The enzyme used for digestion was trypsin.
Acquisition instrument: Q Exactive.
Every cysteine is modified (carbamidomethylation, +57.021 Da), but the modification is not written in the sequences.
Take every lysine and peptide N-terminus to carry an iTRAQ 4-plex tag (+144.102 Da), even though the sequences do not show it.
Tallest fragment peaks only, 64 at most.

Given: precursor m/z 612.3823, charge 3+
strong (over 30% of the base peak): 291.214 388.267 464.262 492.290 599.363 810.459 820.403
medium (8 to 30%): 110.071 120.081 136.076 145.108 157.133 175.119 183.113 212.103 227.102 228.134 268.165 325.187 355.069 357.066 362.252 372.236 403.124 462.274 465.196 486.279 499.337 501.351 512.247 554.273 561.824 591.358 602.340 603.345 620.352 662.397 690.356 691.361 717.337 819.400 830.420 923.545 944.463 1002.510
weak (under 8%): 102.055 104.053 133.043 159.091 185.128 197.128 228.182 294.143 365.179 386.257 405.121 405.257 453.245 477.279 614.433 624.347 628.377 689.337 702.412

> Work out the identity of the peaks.
- 291.214: y1
- 388.267: y2
- 501.351: y3
- 614.433: y4
- 486.279: b4
- 599.363: b5
- 810.459: b7
- 923.545: b8
- 325.187: int(LPN)
- 453.245: int(PNIQ)
- 145.108: whole tag

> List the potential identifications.
#1 QGGVLPNIQAVLLPK (0.99)

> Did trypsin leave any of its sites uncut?
Count: 0.

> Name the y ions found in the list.
y1, y2, y3 and y4.

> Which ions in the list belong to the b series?
b4, b5, b7 and b8.